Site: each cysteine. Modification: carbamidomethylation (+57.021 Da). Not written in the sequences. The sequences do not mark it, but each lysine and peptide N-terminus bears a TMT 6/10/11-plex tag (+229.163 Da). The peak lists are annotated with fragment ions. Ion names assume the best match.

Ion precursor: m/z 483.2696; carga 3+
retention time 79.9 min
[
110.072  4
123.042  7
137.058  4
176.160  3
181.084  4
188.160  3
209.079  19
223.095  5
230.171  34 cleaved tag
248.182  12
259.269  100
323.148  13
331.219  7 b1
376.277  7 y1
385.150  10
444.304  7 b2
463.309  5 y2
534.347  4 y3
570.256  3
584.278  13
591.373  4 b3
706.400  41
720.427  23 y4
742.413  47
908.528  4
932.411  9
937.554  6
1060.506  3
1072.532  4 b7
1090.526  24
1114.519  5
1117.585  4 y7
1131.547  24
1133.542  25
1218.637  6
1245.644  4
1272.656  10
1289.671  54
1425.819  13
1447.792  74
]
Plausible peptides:
1) TLFDWASK with a sodium ion in place of a proton (+21.982 Da); the site is not settled, toss-up
Observed mass: 1446.787 Da

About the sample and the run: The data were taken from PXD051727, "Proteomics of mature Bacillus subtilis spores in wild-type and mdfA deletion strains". Source species: Bacillus subtilis PY79. Experimental condition: strain: PY79; material: mature spores; extract: high pH reversed-phase peptide fraction; fraction: 7. Peptides were produced with trypsin as the protease. For these measurements the instrument was Orbitrap Fusion.